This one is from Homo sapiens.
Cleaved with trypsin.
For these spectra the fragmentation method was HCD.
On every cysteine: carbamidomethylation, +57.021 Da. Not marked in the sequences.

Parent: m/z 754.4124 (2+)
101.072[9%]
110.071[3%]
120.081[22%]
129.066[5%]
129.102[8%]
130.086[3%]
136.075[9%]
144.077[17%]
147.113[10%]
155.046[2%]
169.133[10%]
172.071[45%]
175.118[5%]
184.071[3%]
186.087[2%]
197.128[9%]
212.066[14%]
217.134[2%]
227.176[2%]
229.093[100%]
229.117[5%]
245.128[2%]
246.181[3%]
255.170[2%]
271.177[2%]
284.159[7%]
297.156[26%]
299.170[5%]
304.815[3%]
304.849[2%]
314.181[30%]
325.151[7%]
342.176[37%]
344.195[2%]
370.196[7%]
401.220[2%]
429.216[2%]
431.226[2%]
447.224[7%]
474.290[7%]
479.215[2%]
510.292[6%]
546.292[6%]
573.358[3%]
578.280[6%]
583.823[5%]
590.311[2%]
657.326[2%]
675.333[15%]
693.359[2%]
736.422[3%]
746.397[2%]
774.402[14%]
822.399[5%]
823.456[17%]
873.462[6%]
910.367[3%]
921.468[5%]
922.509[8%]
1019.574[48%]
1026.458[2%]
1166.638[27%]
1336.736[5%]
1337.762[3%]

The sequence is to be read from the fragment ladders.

With a charge of 2+, the precursor at m/z 754.4124 amounts to 1506.810 Da as a neutral molecule.

y ladder (C-terminus first), start = water + proton (19.018):
y1 147.113: +128.095 = K
y2 246.181: +99.068 = V
y4 474.290: +228.109 = maybe D + L/I, or E + V, or M + P; order not shown
y5 573.358: +99.068 = V
y6 736.422: +163.064 = Y
y7 823.456: +87.034 = S
y8 922.509: +99.053 = V
y9 1019.574: +97.065 = P
y10 1166.638: +147.064 = F
y12 1336.736: +170.098 = maybe A + V, or G + L/I; order not shown
Last y ion to whole peptide (MH+): 171.08 = maybe G + N; order not shown

b ions, from the N-terminus, starting at a proton (1.007):
b 172.071: +171.064 = maybe G + N; order not shown
b 229.093: +57.022 = G
b 342.176: +113.083 = L/I

Sequence with mass gaps: [gap 171.064]GLFPVSYV[gap 228.109]VK. Mass does not tell L from I, so L stands for either.

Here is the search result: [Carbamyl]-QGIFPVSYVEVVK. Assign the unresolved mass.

[Carbamyl]-Q weighs 171.064, for the gap of 171.064.
EV weighs 228.111, for the gap of 228.109.
Whole peptide: calculated 1506.808 Da, measured 1506.810.

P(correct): 0.99
Fragment annotation:
imm(Q)	101.07
imm(F)	120.08
y1-H2O	129.10
y1-NH3	130.09
imm(Y)	136.08
a1	144.08
y1	147.11
int(PV-CO)	169.13
b1	172.07
int(PV)	197.13
b2-NH3	212.07
int(FP-CO)	217.13
b2	229.09
int(VE)	229.12
int(FP)	245.13
y2	246.18
int(PVS)	284.16
a3	314.18
b3-NH3	325.15
b3	342.18
int(FPV)	344.20
int(FPVS)	431.23
int(PVSY)	447.22
y4	474.29
int(SYVE)	479.22
y9++	510.29
int(PVSYV)	546.29
y5	573.36
y10++	583.82
int(PVSYVE)	675.33
y6	736.42
y7	823.46
y8	922.51
y9	1019.57
y10	1166.64
y12	1336.74